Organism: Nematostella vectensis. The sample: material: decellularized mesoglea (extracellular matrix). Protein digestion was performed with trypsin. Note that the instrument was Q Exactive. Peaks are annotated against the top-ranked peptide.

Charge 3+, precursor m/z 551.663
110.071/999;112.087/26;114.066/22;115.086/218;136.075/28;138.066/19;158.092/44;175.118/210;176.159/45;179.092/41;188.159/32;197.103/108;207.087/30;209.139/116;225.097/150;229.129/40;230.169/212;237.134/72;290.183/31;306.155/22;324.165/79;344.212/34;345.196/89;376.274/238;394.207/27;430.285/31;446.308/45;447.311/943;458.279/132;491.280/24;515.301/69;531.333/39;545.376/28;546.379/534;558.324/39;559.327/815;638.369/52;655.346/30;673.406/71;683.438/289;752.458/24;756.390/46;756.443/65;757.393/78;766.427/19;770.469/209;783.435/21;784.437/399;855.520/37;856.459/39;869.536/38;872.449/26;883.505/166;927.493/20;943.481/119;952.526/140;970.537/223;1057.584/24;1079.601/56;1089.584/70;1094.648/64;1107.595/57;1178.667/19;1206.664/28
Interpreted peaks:
y1 +K[TMT6plex] 376.274
y2 +A 447.311
y3 +V 546.379
y4 +H 683.438
y5 +S 770.469
y6 +V 869.536
y8 +PQ 1094.648
b1 +[TMT6plex]-D 345.196
b2 +L 458.279
b3 +T 559.327
b5 +PQ 784.437
b6 +V 883.505
b7 +S 970.537
b8 +H 1107.595
b9 +V 1206.664
y5-H2O 752.458
y9-NH3 1178.667
b4-H2O 638.369
b5-H2O 766.427
b7-H2O 952.526
b8-H2O 1089.584
a2 430.285
a3 531.333
a5 756.443
a8 1079.601
int SH-CO 197.103
int SH-H2O 207.087
int HV-CO 209.139
int SH 225.097
int HV 237.134
int VSH-H2O 306.155
int VSH 324.165
imm. H 110.071
intact tag 230.169
Best hit: [TMT6plex]-DLTPQVSHVAK[TMT6plex]
How sure: very high
Close rivals: n/a
Modifications: a TMT 6/10/11-plex tag on the N-terminus and a TMT 6/10/11-plex tag on K11
Elemental formula: C68[13C]8H127N17[15N]2O21
Calculated monoisotopic mass: 1651.9663 Da
Bonds covered: 9 of 10
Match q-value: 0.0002
Measured neutral mass: 1651.967 Da